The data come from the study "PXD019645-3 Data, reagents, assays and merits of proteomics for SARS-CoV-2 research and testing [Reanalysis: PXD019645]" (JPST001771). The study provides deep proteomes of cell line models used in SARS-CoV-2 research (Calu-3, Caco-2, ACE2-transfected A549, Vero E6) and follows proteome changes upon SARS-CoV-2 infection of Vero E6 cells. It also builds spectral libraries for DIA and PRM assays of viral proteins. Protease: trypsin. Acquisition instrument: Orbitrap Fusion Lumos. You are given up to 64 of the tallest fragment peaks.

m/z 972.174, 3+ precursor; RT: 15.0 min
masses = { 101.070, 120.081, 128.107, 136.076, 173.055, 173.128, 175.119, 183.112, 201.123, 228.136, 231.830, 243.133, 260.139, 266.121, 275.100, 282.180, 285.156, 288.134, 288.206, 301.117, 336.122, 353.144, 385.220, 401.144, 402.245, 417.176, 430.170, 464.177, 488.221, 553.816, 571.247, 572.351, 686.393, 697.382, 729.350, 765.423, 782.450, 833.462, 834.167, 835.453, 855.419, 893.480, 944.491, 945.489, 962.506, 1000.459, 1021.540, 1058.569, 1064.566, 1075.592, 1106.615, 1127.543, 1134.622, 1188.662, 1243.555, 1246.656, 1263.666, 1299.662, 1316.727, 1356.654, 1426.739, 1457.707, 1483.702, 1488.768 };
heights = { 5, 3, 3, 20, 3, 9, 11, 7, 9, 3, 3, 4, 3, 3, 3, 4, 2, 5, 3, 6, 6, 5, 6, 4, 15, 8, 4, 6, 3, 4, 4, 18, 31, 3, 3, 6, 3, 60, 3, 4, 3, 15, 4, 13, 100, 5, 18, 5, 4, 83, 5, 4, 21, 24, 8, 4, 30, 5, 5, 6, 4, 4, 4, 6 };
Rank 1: VTVGSIAHQAGLEYGDQLLEFNGINLR, confident, 99%
PTMs: none | Chemical formula: C129H204N36O41 | Calculated mass: 2913.4985 Da | Explained intensity: 78% | Precursor neutral mass: 2913.500 Da | Stretches of unproven order: V1-T2, V3-H8, A10-G11, G15-D16, G23-I24, N25-L26
Peak identities: 175.12 y1, 402.25 y3, 572.35 y5, 686.39 y6, 833.46 y7, 962.51 y8, 1075.59 y9, 1188.66 y10, 1316.73 y11, 1488.77 y13, 201.12 b2, 765.42 b8, 893.48 b9, 1021.54 b11, 1134.62 b12, 1263.67 b13, 1426.74 b14, 385.22 y3-NH3, 944.49 y8-H2O, 1058.57 y9-NH3, 183.11 b2-H2O, 282.18 b3-H2O, 173.13 a2, 173.06 internal GD, 243.13 internal LE, 285.16 internal NGI, 464.18 internal YGDQ, 101.07 imm. Q, 120.08 imm. F, 136.08 imm. Y